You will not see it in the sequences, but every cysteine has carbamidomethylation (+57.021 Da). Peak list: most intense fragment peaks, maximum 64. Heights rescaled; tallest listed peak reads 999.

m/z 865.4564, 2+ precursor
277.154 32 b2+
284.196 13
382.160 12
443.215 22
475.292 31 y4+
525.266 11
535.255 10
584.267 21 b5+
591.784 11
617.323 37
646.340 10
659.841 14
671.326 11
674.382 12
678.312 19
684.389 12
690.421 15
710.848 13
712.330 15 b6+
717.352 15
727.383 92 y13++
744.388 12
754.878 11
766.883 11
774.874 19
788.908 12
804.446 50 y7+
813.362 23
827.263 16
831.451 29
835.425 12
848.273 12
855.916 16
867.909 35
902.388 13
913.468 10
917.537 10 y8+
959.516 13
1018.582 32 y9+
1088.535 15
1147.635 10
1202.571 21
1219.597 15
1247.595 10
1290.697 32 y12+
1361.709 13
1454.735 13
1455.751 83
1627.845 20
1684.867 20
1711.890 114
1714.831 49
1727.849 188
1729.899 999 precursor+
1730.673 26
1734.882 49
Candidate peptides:
- YLYSGQTLDTLGGKK(+86.04): 20%
- YLYSGQTLDTLGGK(+86.04)K: 20%
The fragments leave the site open.
Observed mass: 1728.898 Da

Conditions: Sample species: Mus musculus. The sample: material: kidney. The digestion used trypsin. Instrument for these spectra: timsTOF Pro. Charge deconvolution was applied to those fragments whose charge was readable.